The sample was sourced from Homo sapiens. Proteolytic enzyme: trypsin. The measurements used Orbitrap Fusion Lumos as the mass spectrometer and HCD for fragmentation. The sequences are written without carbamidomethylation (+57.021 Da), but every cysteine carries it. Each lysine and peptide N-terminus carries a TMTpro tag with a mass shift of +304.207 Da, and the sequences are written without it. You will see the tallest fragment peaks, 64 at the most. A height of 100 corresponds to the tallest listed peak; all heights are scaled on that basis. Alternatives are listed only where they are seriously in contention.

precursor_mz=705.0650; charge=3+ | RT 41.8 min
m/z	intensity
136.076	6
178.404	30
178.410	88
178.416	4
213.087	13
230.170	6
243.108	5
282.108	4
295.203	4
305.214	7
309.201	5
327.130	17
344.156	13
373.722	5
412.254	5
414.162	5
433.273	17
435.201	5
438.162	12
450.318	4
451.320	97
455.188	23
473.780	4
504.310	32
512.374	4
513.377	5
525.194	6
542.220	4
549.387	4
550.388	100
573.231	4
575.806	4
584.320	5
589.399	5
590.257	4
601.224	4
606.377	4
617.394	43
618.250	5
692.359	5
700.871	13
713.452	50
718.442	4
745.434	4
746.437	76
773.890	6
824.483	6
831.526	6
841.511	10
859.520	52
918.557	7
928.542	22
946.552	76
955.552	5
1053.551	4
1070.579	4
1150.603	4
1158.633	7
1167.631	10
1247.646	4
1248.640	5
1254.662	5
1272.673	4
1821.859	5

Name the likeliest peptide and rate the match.
QAIELSPDNQYVK
Reliability: confident
Close rivals: none in contention

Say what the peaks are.
451.320 -> y1, 550.388 -> y2, 713.452 -> y3, 841.511 -> y4, 955.552 -> y5, 1070.579 -> y6, 1167.631 -> y7, 584.320 -> y7++, 1254.662 -> y8, 433.273 -> b1, 504.310 -> b2, 617.394 -> b3, 746.437 -> b4, 859.520 -> b5, 946.552 -> b6, 1158.633 -> b8, 1272.673 -> b9, 824.483 -> y4-NH3, 1053.551 -> y6-NH3, 1150.603 -> y7-NH3, 575.806 -> y7-NH3++, 928.542 -> b6-H2O, 589.399 -> a3, 718.442 -> a4, 831.526 -> a5, 918.557 -> a6, 213.087 -> internal PD, 243.108 -> internal NQ, 327.130 -> internal PDN, 414.162 -> internal SPDN, 455.188 -> internal PDNQ, 618.250 -> internal PDNQY, 136.076 -> imm(Y), 305.214 -> tag ion